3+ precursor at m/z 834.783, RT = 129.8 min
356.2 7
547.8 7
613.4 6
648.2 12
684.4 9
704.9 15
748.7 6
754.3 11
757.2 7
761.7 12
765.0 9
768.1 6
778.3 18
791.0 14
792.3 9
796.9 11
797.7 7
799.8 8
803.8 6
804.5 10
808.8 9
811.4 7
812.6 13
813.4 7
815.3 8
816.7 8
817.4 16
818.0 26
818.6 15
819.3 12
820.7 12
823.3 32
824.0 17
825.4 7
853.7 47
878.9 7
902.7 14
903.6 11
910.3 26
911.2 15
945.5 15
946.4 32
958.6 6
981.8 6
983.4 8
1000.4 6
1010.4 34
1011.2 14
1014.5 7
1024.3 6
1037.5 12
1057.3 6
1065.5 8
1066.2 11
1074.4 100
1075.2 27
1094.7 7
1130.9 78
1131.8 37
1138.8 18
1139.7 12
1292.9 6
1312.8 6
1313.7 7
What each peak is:
356.2: b_3
613.4: b_5
648.2: y_11 2+ or b_12 2+
684.4: b_6
704.9: y_12 2+ or b_13 2+
754.3: y_20 3+
761.7: y_13 2+
796.9: y_21 3+
818.0: y_14 2+
853.7: y_15 2+
910.3: y_16 2+
945.5: y_17 2+
1010.4: y_18 2+
1057.3: b_19 2+
1074.4: y_19 2+
1130.9: y_20 2+
Best candidate: [Carbamidomethyl]-GQIQEAIALINSLHPELLDTNR - 0.65
Precursor neutral mass: 2501.327 Da

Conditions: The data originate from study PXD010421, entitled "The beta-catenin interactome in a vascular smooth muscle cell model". Species: Rattus norvegicus. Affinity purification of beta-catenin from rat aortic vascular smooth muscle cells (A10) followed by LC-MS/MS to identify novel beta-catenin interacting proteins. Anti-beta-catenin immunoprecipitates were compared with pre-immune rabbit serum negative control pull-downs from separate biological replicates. The sample: strain: A10 (ATCC CRL-1476); material: aortic vascular smooth muscle cells; medium: high glucose DMEM with 10% fetal bovine serum; treatment: rabbit serum control pull-down; extract: immunoprecipitate eluate. Proteolysis was carried out with trypsin. MS instrument: LTQ Orbitrap Elite | fragmentation: CID. Fragment masses are of low resolution, good to about 0.5 m/z.